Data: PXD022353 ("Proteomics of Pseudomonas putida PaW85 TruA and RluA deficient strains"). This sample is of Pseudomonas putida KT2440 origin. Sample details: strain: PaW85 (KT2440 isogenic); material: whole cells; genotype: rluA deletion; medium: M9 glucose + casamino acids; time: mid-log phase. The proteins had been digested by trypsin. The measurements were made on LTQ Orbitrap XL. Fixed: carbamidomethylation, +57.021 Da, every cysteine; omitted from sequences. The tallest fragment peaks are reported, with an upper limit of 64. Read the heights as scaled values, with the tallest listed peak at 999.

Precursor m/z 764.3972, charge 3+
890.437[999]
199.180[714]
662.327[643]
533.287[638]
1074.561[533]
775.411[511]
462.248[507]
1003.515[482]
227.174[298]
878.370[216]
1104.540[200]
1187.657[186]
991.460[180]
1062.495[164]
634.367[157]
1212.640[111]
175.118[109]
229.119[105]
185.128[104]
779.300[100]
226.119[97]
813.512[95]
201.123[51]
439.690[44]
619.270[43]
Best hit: LLPYTEQCVLAIDLEAGVMR
Match confidence: 99%
Modified residues: only the fixed ones | Elemental formula: C101H167N25O31S2 | Calculated monoisotopic mass: 2290.1701 Da | Error: -0.2 ppm | Cleavages seen: 10 of 19 | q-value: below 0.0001 | Observed mass: 2290.170 Da | Order not shown by the fragments: P3-V9, G17-M19
Assignments: 175.118: y1, 185.128: int. LA, 199.180: a2, 201.123: int. ID-CO, 227.174: b2, 229.119: int. ID, 462.248: y4, 533.287: y5, 619.270: int. PYTEQ, 662.327: y6, 775.411: y7, 779.300: int. PYTEQC, 890.437: y8, 1003.515: y9, 1074.561: y10, 1104.540: b9, 1187.657: y11